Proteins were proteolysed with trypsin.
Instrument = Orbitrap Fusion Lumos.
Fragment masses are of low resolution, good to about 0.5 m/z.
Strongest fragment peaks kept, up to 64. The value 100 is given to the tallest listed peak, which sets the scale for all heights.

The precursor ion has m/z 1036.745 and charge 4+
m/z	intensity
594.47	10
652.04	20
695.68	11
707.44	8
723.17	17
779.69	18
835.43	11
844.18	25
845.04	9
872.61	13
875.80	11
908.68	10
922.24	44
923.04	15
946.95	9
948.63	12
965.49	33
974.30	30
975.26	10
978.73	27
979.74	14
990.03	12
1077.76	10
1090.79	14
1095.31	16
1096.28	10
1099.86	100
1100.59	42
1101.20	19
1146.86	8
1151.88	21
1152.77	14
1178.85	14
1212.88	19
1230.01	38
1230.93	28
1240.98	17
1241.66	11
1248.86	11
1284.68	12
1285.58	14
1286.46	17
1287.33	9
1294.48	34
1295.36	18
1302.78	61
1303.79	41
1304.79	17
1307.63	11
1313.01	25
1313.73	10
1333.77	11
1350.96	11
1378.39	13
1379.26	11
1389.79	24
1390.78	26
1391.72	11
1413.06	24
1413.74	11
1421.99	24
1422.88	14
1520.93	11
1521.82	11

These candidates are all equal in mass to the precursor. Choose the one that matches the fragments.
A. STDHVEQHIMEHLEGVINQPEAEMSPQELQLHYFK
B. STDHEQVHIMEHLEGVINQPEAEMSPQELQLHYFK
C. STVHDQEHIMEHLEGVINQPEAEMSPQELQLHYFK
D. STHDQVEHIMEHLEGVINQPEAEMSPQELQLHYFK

C, sequence STVHDQEHIMEHLEGVINQPEAEMSPQELQLHYFK.

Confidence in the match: almost certain, 99%
Matched peaks: {"594.47": "y4", "652.04": "y10^2", "707.44": "y5", "835.43": "y6", "844.18": "b14^2", "872.61": "b15^2", "922.24": "b16^2", "948.63": "y7", "974.30": "y16^2", "978.73": "b17^2", "1077.76": "y8", "1095.31": "y18^2", "1099.86": "b19^2", "1151.88": "y19^2", "1212.88": "b21^2", "1230.01": "y21^2 or b32^3", "1284.68": "y10-18 or b33^3", "1286.46": "y32^3", "1294.48": "y22^2", "1302.78": "y10", "1303.79": "y10 M+1", "1307.63": "b11", "1350.96": "y23^2", "1378.39": "b24^2", "1389.79": "y11", "1421.99": "b25^2", "1520.93": "y12", "1521.82": "y12 M+1"}